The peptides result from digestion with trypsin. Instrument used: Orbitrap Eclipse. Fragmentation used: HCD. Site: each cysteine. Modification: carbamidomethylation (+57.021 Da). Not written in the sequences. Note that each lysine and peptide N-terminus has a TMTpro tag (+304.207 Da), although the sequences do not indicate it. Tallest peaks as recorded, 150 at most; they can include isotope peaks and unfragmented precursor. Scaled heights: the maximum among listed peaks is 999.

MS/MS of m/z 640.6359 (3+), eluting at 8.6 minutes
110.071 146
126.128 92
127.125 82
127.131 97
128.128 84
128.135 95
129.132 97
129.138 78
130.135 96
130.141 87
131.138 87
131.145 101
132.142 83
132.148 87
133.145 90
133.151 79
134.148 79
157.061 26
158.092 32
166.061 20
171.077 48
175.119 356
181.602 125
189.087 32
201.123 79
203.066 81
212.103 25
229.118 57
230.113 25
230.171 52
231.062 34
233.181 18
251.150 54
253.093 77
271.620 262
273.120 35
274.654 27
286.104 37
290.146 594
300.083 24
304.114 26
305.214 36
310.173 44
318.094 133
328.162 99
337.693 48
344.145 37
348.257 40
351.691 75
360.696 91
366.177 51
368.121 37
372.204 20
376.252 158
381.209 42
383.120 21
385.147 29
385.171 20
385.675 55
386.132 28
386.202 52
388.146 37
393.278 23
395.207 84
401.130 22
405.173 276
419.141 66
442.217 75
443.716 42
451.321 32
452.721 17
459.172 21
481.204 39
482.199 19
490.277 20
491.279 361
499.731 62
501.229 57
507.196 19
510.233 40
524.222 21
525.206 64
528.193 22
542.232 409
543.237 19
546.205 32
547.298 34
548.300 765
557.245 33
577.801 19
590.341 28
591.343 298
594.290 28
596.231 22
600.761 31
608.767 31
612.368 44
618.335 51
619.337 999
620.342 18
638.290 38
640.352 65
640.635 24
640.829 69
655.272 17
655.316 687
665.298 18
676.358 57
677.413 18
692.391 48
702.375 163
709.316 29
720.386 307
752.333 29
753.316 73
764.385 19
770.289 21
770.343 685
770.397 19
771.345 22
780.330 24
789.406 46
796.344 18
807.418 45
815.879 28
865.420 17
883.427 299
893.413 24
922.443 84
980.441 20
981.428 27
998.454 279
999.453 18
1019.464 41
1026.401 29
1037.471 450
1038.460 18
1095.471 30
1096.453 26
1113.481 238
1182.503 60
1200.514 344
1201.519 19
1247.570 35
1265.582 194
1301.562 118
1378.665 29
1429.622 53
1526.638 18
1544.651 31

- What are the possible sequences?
  - ADGATSDDLDLHDDR (99%)

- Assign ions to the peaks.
  175.119 -> y1; 290.146 -> y2; 405.173 -> y3; 542.232 -> y4; 271.620 -> y4²⁺; 655.316 -> y5; 328.162 -> y5²⁺; 770.343 -> y6; 385.675 -> y6²⁺; 883.427 -> y7; 442.217 -> y7²⁺; 998.454 -> y8; 499.731 -> y8²⁺; 1113.481 -> y9; 557.245 -> y9²⁺; 1200.514 -> y10; 600.761 -> y10²⁺; 1301.562 -> y11; 1429.622 -> y13; 1544.651 -> y14; 376.252 -> b1; 491.279 -> b2; 548.300 -> b3; 619.337 -> b4; 720.386 -> b5; 807.418 -> b6; 922.443 -> b7; 1037.471 -> b8; 1265.582 -> b10; 1378.665 -> b11; 815.879 -> b13²⁺; 158.092 -> y1-NH3; 273.120 -> y2-NH3; 388.146 -> y3-NH3; 524.222 -> y4-H2O; 525.206 -> y4-NH3; 638.290 -> y5-NH3; 752.333 -> y6-H2O; 753.316 -> y6-NH3; 865.420 -> y7-H2O; 980.441 -> y8-H2O; 981.428 -> y8-NH3; 1095.471 -> y9-H2O; 1096.453 -> y9-NH3; 1182.503 -> y10-H2O; 1526.638 -> y14-H2O; 702.375 -> b5-H2O; 789.406 -> b6-H2O; 1019.464 -> b8-H2O; 1247.570 -> b10-H2O; 348.257 -> a1; 591.343 -> a4; 692.391 -> a5; 640.635 -> parent³⁺; 171.077 -> int(TS-H2O); 189.087 -> int(TS); 201.123 -> int(DL-CO); 203.066 -> int(SD); 212.103 -> int(GAT-H2O); 229.118 -> int(DL); 230.113 -> int(GAT); 231.062 -> int(DD); 251.150 -> int(LH); 253.093 -> int(HD); 286.104 -> int(TSD-H2O); 300.083 -> int(SDD-H2O); 304.114 -> int(TSD); 318.094 -> int(SDD); 344.145 -> int(DDL); 366.177 -> int(DLH); 368.121 -> int(HDD); 419.141 -> int(TSDD); 459.172 -> int(DDLD); 481.204 -> int(DLHD); 110.071 -> imm H; 305.214 -> intact tag; 126.128 -> reporter; 127.125 -> reporter; 127.131 -> reporter; 128.128 -> reporter; 128.135 -> reporter; 129.132 -> reporter; 129.138 -> reporter; 130.135 -> reporter; 130.141 -> reporter; 131.138 -> reporter; 131.145 -> reporter; 132.142 -> reporter; 132.148 -> reporter; 133.145 -> reporter; 133.151 -> reporter; 134.148 -> reporter; 543.237 -> y4 isotope; 620.342 -> b4 isotope; 771.345 -> y6 isotope; 999.453 -> y8 isotope; 1201.519 -> y10 isotope

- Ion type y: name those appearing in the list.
  y1, y2, y3, y4, y5, y6, y7, y8, y9, y10, y11, y13 and y14.